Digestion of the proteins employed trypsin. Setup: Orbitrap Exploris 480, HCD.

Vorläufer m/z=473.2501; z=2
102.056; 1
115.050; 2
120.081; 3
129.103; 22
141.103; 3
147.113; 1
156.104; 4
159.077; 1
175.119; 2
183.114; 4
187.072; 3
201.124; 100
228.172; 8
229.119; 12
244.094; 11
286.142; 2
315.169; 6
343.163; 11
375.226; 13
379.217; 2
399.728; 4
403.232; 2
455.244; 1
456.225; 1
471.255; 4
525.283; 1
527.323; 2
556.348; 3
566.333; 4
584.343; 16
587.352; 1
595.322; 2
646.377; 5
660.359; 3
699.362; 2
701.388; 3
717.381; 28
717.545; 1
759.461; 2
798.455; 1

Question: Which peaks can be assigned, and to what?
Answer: {"E immonium": 102.056, "int GG": 115.050, "int GE-CO": 159.077, "int GE": 187.072, "a2": 201.124, "int VK": 228.172, "b2": 229.119, "int GGE": 244.094, "b3": 286.142, "a4": 315.169, "b4": 343.163, "y3": 375.226, "y6": 660.359, "y7": 717.381}

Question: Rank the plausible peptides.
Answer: DIGGEVKLD, 98%

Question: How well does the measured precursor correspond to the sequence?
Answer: The expected m/z is 473.2480, making the error +4.4 ppm.

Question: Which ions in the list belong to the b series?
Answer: b2, b3 and b4.

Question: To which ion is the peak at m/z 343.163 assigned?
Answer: The ion b4 accounts for m/z 343.163: the first 4 residues (DIGG), charge 1+.